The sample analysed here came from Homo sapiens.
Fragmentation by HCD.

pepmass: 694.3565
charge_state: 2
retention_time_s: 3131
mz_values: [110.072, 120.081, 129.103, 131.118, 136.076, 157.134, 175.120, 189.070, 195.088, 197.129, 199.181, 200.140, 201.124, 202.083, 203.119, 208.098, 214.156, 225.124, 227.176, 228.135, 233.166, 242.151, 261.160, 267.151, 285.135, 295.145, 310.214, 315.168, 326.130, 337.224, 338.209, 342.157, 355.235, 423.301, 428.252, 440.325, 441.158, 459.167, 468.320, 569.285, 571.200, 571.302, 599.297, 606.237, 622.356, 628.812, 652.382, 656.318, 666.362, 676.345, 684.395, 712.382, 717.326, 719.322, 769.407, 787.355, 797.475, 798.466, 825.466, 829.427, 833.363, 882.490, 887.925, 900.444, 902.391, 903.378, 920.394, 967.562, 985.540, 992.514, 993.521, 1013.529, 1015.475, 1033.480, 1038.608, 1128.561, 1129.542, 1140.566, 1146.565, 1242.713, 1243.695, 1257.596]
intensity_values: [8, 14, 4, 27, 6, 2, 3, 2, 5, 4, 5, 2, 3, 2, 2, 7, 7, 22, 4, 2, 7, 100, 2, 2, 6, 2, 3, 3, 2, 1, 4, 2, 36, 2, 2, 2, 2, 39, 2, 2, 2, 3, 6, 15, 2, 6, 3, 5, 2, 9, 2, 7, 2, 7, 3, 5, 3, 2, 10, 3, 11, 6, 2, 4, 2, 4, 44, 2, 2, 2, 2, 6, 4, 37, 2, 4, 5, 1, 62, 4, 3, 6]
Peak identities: 459.167 = y4, 606.237 = y5 +F, 719.322 = y6 +L, 833.363 = y7 +N, 920.394 = y8 +S, 1033.480 = y9 +L, 1146.565 = y10 +L, 242.151 = b2 +LQ, 355.235 = b3 +L, 468.320 = b4 +L, 441.158 = y4-H2O, 902.391 = y8-H2O, 903.378 = y8-NH3, 1015.475 = y9-H2O, 1128.561 = y10-H2O, 1129.542 = y10-NH3, 1257.596 = y11-NH3, 628.812 = y11-H2O++, 225.124 = b2-NH3, 337.224 = b3-H2O, 338.209 = b3-NH3, 214.156 = a2, 440.325 = a4, 189.070 = int GM, 195.088 = int HG, 199.181 = int LL-CO, 200.140 = int NL-CO, 201.124 = int LS, 202.083 = int SN, 227.176 = int LL, 228.135 = int NL, 233.166 = int LF-CO, 261.160 = int LF, 285.135 = int FH, 315.168 = int LSN, 326.130 = int HGM, 342.157 = int FHG, 428.252 = int LLSN, 110.072 = imm H, 120.081 = imm F
Match: LQLLSNLFHGMD
Match probability: 0.99
Modified residues: none
Molecular formula: C62H98N16O18S
Precursor mass error: +1.4 ppm
Backbone bonds with an ion: 7 of 11
Protein match: Eukaryotic translation initiation factor 3 subunit M (EIF3M, Q7L2H7)
Organism: Homo sapiens
Precursor neutral mass: 1386.698 Da
Stretches of unproven order: L1-Q2, H9-D12